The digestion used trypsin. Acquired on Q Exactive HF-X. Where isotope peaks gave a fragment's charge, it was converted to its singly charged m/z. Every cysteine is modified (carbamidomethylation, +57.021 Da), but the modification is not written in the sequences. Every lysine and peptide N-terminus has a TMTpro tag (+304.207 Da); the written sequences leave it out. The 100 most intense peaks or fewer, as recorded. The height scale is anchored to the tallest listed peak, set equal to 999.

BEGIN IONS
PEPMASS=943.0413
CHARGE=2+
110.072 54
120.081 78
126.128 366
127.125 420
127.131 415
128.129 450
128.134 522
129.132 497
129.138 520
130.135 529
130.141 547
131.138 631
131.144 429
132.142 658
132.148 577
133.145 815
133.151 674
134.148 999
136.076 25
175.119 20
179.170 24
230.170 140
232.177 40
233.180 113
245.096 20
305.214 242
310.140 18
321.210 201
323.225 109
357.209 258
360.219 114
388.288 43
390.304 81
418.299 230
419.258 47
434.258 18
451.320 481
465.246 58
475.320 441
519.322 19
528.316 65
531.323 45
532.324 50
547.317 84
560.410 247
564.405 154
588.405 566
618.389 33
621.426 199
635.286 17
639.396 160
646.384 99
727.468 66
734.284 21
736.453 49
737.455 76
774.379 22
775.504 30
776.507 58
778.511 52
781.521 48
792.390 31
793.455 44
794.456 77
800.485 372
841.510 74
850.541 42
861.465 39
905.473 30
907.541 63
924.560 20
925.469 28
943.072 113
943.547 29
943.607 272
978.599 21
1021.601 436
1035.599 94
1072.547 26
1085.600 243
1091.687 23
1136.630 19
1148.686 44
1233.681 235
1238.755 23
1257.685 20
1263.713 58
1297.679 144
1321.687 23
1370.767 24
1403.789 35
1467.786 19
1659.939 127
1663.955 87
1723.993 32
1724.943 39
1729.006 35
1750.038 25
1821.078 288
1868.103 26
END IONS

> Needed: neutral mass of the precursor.
The m/z less the proton mass (1.00728), all multiplied by 2, is 1884.068 Da.

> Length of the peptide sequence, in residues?
The peptide has 11 residues.

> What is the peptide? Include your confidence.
{"LGIPDPM[Oxidation]NYIK": 0.99}

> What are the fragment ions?
* 134.148 = reporter
* 133.145 = reporter
* 133.151 = reporter
* 132.142 = reporter
* 131.138 = reporter
* 132.148 = reporter
* 588.405 = b3
* 130.141 = reporter
* 130.135 = reporter
* 128.134 = reporter
* 129.138 = reporter
* 129.132 = reporter
* 451.320 = y1
* 128.129 = reporter
* 475.320 = b2
* 1021.601 = y6-CH4SO
* 131.144 = reporter
* 127.125 = reporter
* 127.131 = reporter
* 800.485 = b5
* 126.128 = reporter
* 560.410 = a3
* 1085.600 = y6
* 305.214 = cleaved tag
* 1233.681 = y8-CH4SO
* 418.299 = b1
* 564.405 = y2
* 1297.679 = y8
* 390.304 = a1
* 841.510 = y4
* 727.468 = y3
* 1403.789 = y10-CH4SO
* 136.076 = imm(Y)
* 1370.767 = b10-CH4SO
* 1321.687 = b9
* 734.284 = int(PDPM[Oxidation]NY)
* 1257.685 = b9-CH4SO
* 1136.630 = y7-CH4SO
* 1467.786 = y10
* 310.140 = int(PDP)
* 635.286 = int(PM[Oxidation]NYI)

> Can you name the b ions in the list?
b1, b2, b3, b5 and b9.

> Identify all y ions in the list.
y1, y2, y3, y4, y6, y8 and y10.